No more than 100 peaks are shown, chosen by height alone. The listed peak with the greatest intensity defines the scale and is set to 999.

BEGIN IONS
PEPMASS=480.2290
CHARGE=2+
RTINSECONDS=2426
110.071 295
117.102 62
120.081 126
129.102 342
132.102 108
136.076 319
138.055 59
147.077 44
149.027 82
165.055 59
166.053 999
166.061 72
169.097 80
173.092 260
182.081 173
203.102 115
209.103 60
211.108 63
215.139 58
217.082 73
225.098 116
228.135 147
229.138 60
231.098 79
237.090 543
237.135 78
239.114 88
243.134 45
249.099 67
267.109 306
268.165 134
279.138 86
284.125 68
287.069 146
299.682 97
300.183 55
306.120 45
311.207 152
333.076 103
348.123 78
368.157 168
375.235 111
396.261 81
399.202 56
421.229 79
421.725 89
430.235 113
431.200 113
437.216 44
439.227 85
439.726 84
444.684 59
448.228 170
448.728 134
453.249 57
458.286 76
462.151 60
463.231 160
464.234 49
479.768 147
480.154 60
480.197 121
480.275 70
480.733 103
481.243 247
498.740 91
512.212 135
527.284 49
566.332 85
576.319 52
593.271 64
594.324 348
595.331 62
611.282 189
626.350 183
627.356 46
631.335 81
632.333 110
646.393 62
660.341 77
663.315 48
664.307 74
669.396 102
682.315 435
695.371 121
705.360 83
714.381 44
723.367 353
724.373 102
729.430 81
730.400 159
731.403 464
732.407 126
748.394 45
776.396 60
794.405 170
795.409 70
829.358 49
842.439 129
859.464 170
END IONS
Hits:
  HETILEAM(+15.99): 99%
Modified residues: oxidation on M8; Elemental formula: C40H66N10O15S; Precursor mass error: +0.5 ppm; Bond coverage: 5 of 7; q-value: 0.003
Peaks accounted for: 166.053 = y1 | 237.090 = y2 | 723.367 = b6 | 594.324 = b5 | 267.109 = b2 | 110.071 = imm(H) | 173.092 = y2-CH4SO | 794.405 = b7 | 448.228 = precursor-CH4SO(2+) | 368.157 = b3 | 463.231 = b4-H2O | 448.728 = precursor-CH4SO(2+) isotope | 695.371 = a6 | 724.373 = b6 isotope | 239.114 = a2 | 566.332 = a5 | 705.360 = b6-H2O | 348.123 = y3-H2O | 795.409 = b7 isotope | 249.099 = b2-H2O | 595.331 = b5 isotope | 776.396 = b7-H2O | 576.319 = b5-H2O | 464.234 = b4-H2O isotope

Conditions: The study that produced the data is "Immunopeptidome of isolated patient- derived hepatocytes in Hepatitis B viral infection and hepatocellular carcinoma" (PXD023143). Derived from Homo sapiens. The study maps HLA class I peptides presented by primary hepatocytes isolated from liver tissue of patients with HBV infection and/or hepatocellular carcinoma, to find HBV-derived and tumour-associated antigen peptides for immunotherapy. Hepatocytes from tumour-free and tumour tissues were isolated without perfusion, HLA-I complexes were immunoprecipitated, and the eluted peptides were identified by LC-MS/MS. Sample details: extract: HLA-I bound peptides (immunoprecipitation). Digestion protocol: none (no protease). The measurements used Orbitrap Fusion Lumos as the mass spectrometer and HCD for fragmentation.